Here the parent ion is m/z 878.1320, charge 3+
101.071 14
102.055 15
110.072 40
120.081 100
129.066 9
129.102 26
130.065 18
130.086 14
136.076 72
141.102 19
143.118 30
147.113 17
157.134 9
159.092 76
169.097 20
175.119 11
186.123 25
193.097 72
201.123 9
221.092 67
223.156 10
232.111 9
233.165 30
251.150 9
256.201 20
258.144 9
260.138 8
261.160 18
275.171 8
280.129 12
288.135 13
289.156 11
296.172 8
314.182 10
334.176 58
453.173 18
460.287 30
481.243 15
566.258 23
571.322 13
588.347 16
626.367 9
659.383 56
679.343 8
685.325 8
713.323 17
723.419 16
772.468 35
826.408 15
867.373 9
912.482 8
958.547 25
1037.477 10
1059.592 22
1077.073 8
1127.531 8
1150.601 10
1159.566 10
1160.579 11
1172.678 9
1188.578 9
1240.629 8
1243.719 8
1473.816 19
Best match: GYIFIDEAHITEALTWLAQK(+57.02)QK (90%)
Mods: carbamidomethylation on K20; Molecular formula: C122H186N30O35; Theoretical neutral mass: 2631.3697 Da; Error: +1.7 ppm; Cleavages seen: 14 of 21; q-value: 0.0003; From protein: Alpha-2-macroglobulin (A2M, Q7SIH1); Precursor neutral mass: 2631.374 Da; Order not shown by the fragments: G1-Y2, I5-I10, T11-E12
Fragment matches:
101.071	Imm-Q
102.055	Imm-E
110.072	Imm-H
120.081	Imm-F
129.102	y1-H2O
130.086	y1-NH3
136.076	Imm-Y
147.113	y1
159.092	Imm-W
193.097	a2
221.092	b2
223.156	int. HI-CO
233.165	int. IF-CO
251.150	int. HI
258.144	y2-NH3
260.138	int. TW-CO
261.160	int. IF
275.171	y2
288.135	int. TW
314.182	int. QK(+57.02)
334.176	b3
453.173	int. DEAH
460.287	y3
481.243	b4
571.322	y4-NH3
588.347	y4
659.383	y5
772.468	y6
958.547	y7
1059.592	y8
1172.678	y9
1243.719	y10
1473.816	y12

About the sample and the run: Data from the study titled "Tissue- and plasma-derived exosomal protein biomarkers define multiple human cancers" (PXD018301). Species listed for the study: Homo sapiens and Mus musculus. Recorded for this sample: strain: Pan02 (pancreatic cancer cell line); material: exosomes from cell culture supernatant; extract: sequential ultracentrifugation, tryptic digest. Proteins were subjected to digestion with trypsin. Spectra were acquired by HCD fragmentation.